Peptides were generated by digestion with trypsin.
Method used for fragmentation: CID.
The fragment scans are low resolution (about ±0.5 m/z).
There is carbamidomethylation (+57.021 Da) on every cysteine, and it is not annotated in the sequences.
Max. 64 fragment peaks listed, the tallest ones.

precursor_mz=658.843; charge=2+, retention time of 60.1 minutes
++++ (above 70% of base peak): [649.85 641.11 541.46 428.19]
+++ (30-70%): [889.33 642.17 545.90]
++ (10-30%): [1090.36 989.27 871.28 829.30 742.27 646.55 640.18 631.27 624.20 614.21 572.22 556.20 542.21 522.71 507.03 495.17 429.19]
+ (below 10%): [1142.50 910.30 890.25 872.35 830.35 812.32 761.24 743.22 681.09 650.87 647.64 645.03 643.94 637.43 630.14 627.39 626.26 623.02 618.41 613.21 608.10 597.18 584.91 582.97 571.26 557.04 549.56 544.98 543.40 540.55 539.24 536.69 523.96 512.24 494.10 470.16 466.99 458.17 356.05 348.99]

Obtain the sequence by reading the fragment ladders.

Precursor record: m/z 658.843 | charge 2+ | neutral mass 1315.671 Da.

Take water plus a proton (19.018) as the start and read the y series from the C-terminus:
y 428.19: +409.17 = an unresolved gap
y 556.20: +128.01 = K/Q
y 742.27: +186.07 = W
y 829.30: +87.03 = S
y 989.27: +159.97 = C(+57.02)
y 1090.36: +101.09 = T
From the final y ion to the full peptide (MH+): 226.32 = maybe E + P, or L/I + L/I; order not shown

b series | from N-terminus | start H+ (1.007):
b 761.24: +760.23 = an unresolved gap
b 889.33: +128.09 = K/Q
b 1142.50: +253.17 = maybe P + R; order not shown
From the end of the b ladder to the whole peptide (MH+, less water): 156.17 = R

Partial sequence: <226.32>TCSW(K/Q)<253.17>R.

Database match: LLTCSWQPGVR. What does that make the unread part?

226.32: LL, 226.168 by calculation
253.17: PGV, 253.143 by calculation
The whole peptide comes to 1315.671 Da, against 1315.671 measured.

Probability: 0.99
Interpreted peaks: {"428.19": "y4", "556.20": "y5 +Q", "742.27": "y6 +W", "829.30": "y7 +S", "989.27": "y8 +C", "495.17": "y8^2", "1090.36": "y9 +T", "545.90": "y9^2", "761.24": "b6", "889.33": "b7 +Q", "1142.50": "b10 +PGV", "539.24": "y5-NH3", "812.32": "y7-NH3", "536.69": "y9-H2O^2", "470.16": "b4-H2O", "871.28": "b7-H2O", "649.85": "precursor-H2O^2", "429.19": "y4 13C", "557.04": "y5 13C", "830.35": "y7 13C", "890.25": "b7 13C"}